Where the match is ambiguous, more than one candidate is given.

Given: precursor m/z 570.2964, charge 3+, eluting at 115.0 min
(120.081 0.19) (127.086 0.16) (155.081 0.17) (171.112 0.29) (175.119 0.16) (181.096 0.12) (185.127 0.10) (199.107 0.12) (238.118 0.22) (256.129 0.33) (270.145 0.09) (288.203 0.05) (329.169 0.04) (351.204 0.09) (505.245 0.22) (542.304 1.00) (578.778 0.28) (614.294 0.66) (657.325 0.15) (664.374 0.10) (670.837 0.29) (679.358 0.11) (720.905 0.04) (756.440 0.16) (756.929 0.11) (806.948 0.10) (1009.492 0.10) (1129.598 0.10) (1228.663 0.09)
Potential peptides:
1) GPTLIAFSNEHPGAAAR - 99%
Elemental formula: C75H117N23O23
Mass error: -1.1 ppm
Intensity explained: 79%
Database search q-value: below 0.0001
Protein's organism: Pseudomonas putida
Observed mass: 1707.867 Da
Residues the ladder does not order: G1-P2, S8-E10, P12-A16
Fragment matches:
175.119: y1
542.304: y6
679.358: y7
505.245: y10²⁺
578.778: y11²⁺
614.294: y12²⁺
670.837: y13²⁺
155.081: b2
256.129: b3
238.118: b3-H2O
351.204: b4-H2O
127.086: a2
171.112: int. PT-CO
181.096: int. PT-H2O
185.127: int. IA
199.107: int. PT
120.081: imm. F

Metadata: The material is from Pseudomonas putida KT2440. Experimental condition: strain: PaW85 (KT2440 isogenic); material: whole cells; genotype: rluA deletion; medium: M9 glucose + casamino acids; time: mid-log phase. Peptides were produced with trypsin as the protease. Measured on LTQ Orbitrap XL.